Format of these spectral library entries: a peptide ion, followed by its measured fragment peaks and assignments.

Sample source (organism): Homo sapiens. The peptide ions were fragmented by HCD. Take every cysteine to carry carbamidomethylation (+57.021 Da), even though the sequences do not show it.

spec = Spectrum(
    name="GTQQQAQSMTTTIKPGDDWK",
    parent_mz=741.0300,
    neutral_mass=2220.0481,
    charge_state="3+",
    mz_values=[113.072,129.067,129.103,130.066,130.087,131.083,141.067,146.093,147.114,149.045,153.305,158.093,159.078,159.093,170.063,183.078,185.093,186.126,195.077,198.090,200.104,212.105,216.099,222.089,239.115,240.099,257.126,261.055,269.126,281.053,287.135,288.173,298.156,299.064,311.137,316.167,328.165,331.127,333.194,351.132,359.032,367.172,368.158,380.157,385.138,397.186,398.168,415.041,434.926,439.194,448.221,459.991,508.219,509.212,513.237,530.284,571.219,589.229,599.287,699.318,717.324,727.359,795.385,800.858,821.878,828.419,839.922,845.425,904.445,958.516,958.965,959.484,959.969,1059.557,1160.600,1261.639,1334.738,2181.587],
    intensity_values=[5,14,27,2,4,6,33,6,5,3,2,7,2,6,2,4,4,3,5,4,7,6,5,5,18,39,17,3,32,7,7,6,7,35,6,7,3,5,83,12,22,3,20,7,24,14,6,6,17,6,6,3,7,6,14,4,5,5,5,22,100,6,8,4,5,12,13,27,7,7,5,16,6,8,7,13,4,5],
    label=["","","y1-H2O","","y1-NH3","a2","b2-H2O","","y1","","","","b2","immonium W","","","","","","","QA internal","","y3-NH3++","","","","QQ internal","","b3-H2O","","b3","","","","","y2-NH3","QQA internal","","y2","","","","","","PGDD internal","b4-H2O","b4-NH3","","","","y3","","","","","y9++","PGDDW internal","","","y6-H2O","y6","","y14-H2O++","","","","y15++","y7","","y8","y17-H2O++","","","y9","y10","y11","",""]
)
Assignment confidence: almost certain

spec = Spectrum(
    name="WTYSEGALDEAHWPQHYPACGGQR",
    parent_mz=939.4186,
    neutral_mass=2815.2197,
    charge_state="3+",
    mz_values=[110.072,120.081,129.102,130.065,132.081,136.076,138.055,141.066,147.113,158.093,159.092,170.060,171.076,175.119,186.087,201.124,204.087,204.135,210.633,216.113,237.124,242.129,253.097,255.109,258.145,260.140,270.124,271.108,273.120,276.156,277.118,288.134,318.146,338.146,356.157,362.134,433.187,439.221,468.187,485.217,493.194,503.226,510.257,597.288,635.793,680.147,684.320,728.831,745.341,783.387,797.360,797.865,833.381,843.712,844.036,860.443,864.372,880.397,891.371,894.422,897.399,908.403,910.395,912.431,921.417,933.735,946.906,954.912,955.421,1011.455,1013.478,1028.430,1045.462,1046.973,1073.459,1075.484,1096.479,1112.547,1130.995,1140.002,1174.510,1183.522,1227.572,1231.525,1259.533,1265.055,1270.578,1315.577,1338.601,1348.683,1355.615,1356.616,1362.065,1456.655,1458.652,1503.689,1604.730,1691.780,1692.768,2620.550],
    intensity_values=[18,23,8,26,6,30,6,7,15,44,48,6,7,17,92,5,5,5,33,7,8,10,9,21,5,9,27,9,5,8,6,30,6,25,37,6,9,23,6,5,6,7,15,23,7,5,69,7,95,28,9,18,5,5,17,5,6,10,5,5,28,32,5,37,5,6,6,9,17,36,100,5,21,18,10,69,6,29,6,24,6,45,58,5,7,66,97,24,7,5,5,80,5,23,7,46,27,6,9,6],
    label=["immonium H","","","","","immonium Y","","","","y1-NH3","immonium W","","","y1","GQ internal","","","","","","","","","","","a2","b2-H2O","","","","","b2","","EAH internal","","","b3-H2O","","","","","","","","y11++","","","y12++","y7","","y13++","","","","","","","","y8-NH3","","y15++","","","","","p-NH3+++","","b16++","b16++ isotope","y17++","","y9-NH3","y9","y18++","","y19++","","","y20-H2O++","y20++","y21-H2O++","y21++","","","","y22++","y11","y23++","","","","","","y12","","","","","",""]
)
Assignment confidence: almost certain

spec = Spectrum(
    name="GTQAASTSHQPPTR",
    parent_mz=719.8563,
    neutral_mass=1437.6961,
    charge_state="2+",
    mz_values=[127.299,129.066,129.113,130.555,131.081,131.589,140.393,141.066,143.117,144.330,144.610,145.123,150.769,158.092,159.076,171.076,174.650,175.119,186.518,193.502,193.814,198.077,200.102,202.534,206.435,212.103,215.139,225.097,225.619,261.809,269.123,287.134,288.382,302.313,313.151,313.186,330.177,331.708,340.162,341.180,358.171,359.192,373.218,396.445,401.999,411.198,411.711,416.945,419.722,420.950,430.162,446.222,448.718,453.244,454.204,459.194,470.271,516.896,516.932,539.939,598.328,621.397,640.813,655.356,683.307,686.411,696.556,701.370,735.386,739.957,742.177,753.644,766.670,794.339,822.421,849.635,882.390,923.472,924.462,950.023,966.472,969.424,1002.365,1010.497,1081.536,1082.526,1122.862,1152.566,1283.814,1385.647,1386.767],
    intensity_values=[4,5,4,4,7,4,5,12,10,4,4,4,7,5,13,4,5,16,5,4,4,4,6,4,5,7,9,5,5,4,31,12,4,5,9,9,5,5,11,4,20,14,9,4,4,5,5,4,5,5,4,13,10,15,5,5,100,5,5,4,21,5,7,27,13,5,5,8,17,5,5,5,5,7,24,4,5,21,12,5,5,8,5,43,30,12,7,29,5,6,5],
    label=["","","immonium R","","a2","","","b2-H2O","","","","","","y1-NH3","b2","","","y1","","","","","QA internal","","","","","SH internal","","","b3-H2O","b3","","","","","a4","","b4-H2O","","b4","","y3","","","b5-H2O","y7++","","","","","","","y4-NH3","TSHQ internal","","y4","","","","y5","","y12++","","","","","","y6","","","","","","y7","","","y8","","","","b10","","y9","y10","","","y11","","",""]
)
Assignment confidence: almost certain

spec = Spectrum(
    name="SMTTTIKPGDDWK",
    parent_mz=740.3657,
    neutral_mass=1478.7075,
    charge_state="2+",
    mz_values=[118.324,127.309,129.103,130.066,130.087,132.082,132.624,143.082,145.261,147.114,149.046,157.098,159.093,159.102,160.079,167.083,170.061,185.093,191.086,219.081,225.141,233.098,237.084,242.189,258.091,263.415,268.130,270.110,270.161,274.122,286.139,288.174,294.954,298.156,299.064,302.118,315.183,316.167,320.128,320.983,333.194,359.030,385.135,403.169,423.718,435.010,442.180,448.223,468.192,469.187,486.204,501.626,504.217,512.256,513.235,522.227,543.225,563.252,571.219,580.804,581.286,589.219,599.287,607.322,617.297,620.270,631.329,631.831,635.322,637.410,699.315,717.323,722.346,727.372,771.444,827.410,845.421,929.465,958.501,996.553,1059.550,1147.540,1160.597,1261.652],
    intensity_values=[1,1,26,2,11,3,1,37,1,14,2,2,18,1,2,3,9,18,21,20,3,2,2,3,2,2,10,8,4,3,10,17,2,11,18,9,5,13,13,2,66,5,23,4,2,5,2,11,20,5,23,3,15,3,11,3,3,4,13,4,11,4,13,3,4,5,3,4,3,3,28,100,3,3,3,9,32,3,13,3,17,14,12,10],
    label=["","","y1-H2O","","y1-NH3","","","","","y1","","","immonium W","","","","","","a2","b2","","MT internal","","IK internal","","","","PGD internal","","","","","","","","b3-H2O","y2-H2O","y2-NH3","b3","","y2","","PGDD internal","b4-H2O","","","","y3","","","","","b5-H2O","","","b5","","y4","PGDDW internal","y10++","","","","","b6-H2O","y5","y11++","y11++ isotope","","","y6-H2O","y6","","","","y7-H2O","y7","","y8","","y9","b11","y10","y11"]
)
Assignment confidence: almost certain

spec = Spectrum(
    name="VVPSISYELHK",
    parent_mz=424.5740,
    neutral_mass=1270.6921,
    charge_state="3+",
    mz_values=[110.072,110.079,120.082,129.103,130.087,136.077,147.114,156.078,157.098,157.135,167.083,171.150,173.130,178.088,185.093,185.166,186.125,199.129,199.146,199.181,201.125,223.109,223.157,234.124,248.152,251.104,251.152,266.163,269.162,280.168,284.174,288.158,296.672,298.180,317.128,340.143,343.074,351.198,358.528,362.182,367.149,367.201,370.189,379.247,380.148,380.195,385.210,395.723,397.258,399.170,406.200,408.221,417.226,434.930,445.245,452.764,465.255,466.757,493.233,502.279,508.291,520.283,526.300,528.284,537.288,538.299,543.267,561.266,579.203,585.269,602.302,630.291,648.313,653.383,671.361,689.366,733.285,743.372,758.392,762.389,773.393,776.399,790.418,802.418,830.416,834.272,848.415,849.434,871.473,889.484,899.466,927.466,958.505,976.517,986.498,991.836],
    intensity_values=[26,1,2,10,6,14,7,7,24,2,20,100,14,1,32,2,4,2,23,1,5,5,1,1,4,5,14,18,4,9,17,2,1,3,1,1,1,1,5,1,1,7,2,1,4,3,6,2,11,2,1,2,1,4,1,3,1,1,4,3,6,1,8,2,11,1,1,1,2,1,5,8,2,1,1,9,2,5,6,1,1,34,2,2,4,7,3,2,5,14,1,1,6,23,2,1],
    label=["immonium H","","","y1-H2O","y1-NH3","immonium Y","y1","","PS-CO internal","","PS-H2O internal","a2","SI-CO internal","","PS internal","","","","b2","","SI internal","SY-CO internal","LH-CO internal","","","SY internal","LH internal","y2-H2O","","PSI-H2O internal","y2","SIS internal","","PSI internal","","","","","y9+++","ELH-H2O internal","","","","y3-H2O","SYE internal","ELH internal","PSIS internal","","y3","","YEL internal","","","","y7++","","","","ISYE internal","","y4-H2O","","y4","y9-H2O++","y9++","","","","","","","","","","y5-H2O","y5","","","y6-H2O","","","y6","","","","","","","y7-H2O","y7","","","y8-H2O","y8","",""]
)
Assignment confidence: almost certain

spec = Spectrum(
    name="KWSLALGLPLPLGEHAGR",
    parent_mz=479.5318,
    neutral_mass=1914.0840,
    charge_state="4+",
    mz_values=[110.073,129.103,143.119,155.119,157.135,159.093,171.114,173.130,175.120,183.150,185.129,201.124,211.127,211.145,211.165,213.993,220.623,232.141,268.167,272.162,296.137,303.178,306.120,313.655,315.183,344.212,349.531,364.731,370.198,372.209,375.192,378.325,395.170,397.212,409.719,418.725,424.256,434.798,434.856,435.962,440.238,442.269,454.976,457.291,458.243,461.816,464.966,465.955,475.268,497.836,515.302,523.795,536.143,568.322,569.276,586.339,605.309,614.909,626.304,643.363,704.230,728.452,738.434,739.388,749.365,756.443,818.432,819.420,836.442,1178.277,1443.068],
    intensity_values=[2,3,2,1,1,1,1,2,2,85,1,1,2,30,2,1,5,5,5,2,1,9,1,8,2,1,7,2,13,1,1,1,1,4,4,100,2,5,1,12,24,3,2,1,1,1,5,2,8,2,2,7,1,2,3,17,2,1,65,2,1,2,6,23,2,32,2,2,56,1,1],
    label=["immonium H","","LG-CO internal","","LA-CO internal","immonium W","LG internal","SL-CO internal","y1","LP-CO internal","LA internal","SL internal","","LP internal","","","y4++","y2","GLP internal","SLA internal","","y3","","y6++","b2","","y10+++","","y7++","","","","GEHA internal","PLGE internal","y8-H2O++","y8++","","","","","y4","","","","WSLA internal","","","","y9++","","b4","y10++","","b5-H2O","y5","b5","PLGEHA internal","","y6","","","a7","b14++","y7","","b7","y8-H2O","y8-NH3","y8","",""]
)
Assignment confidence: almost certain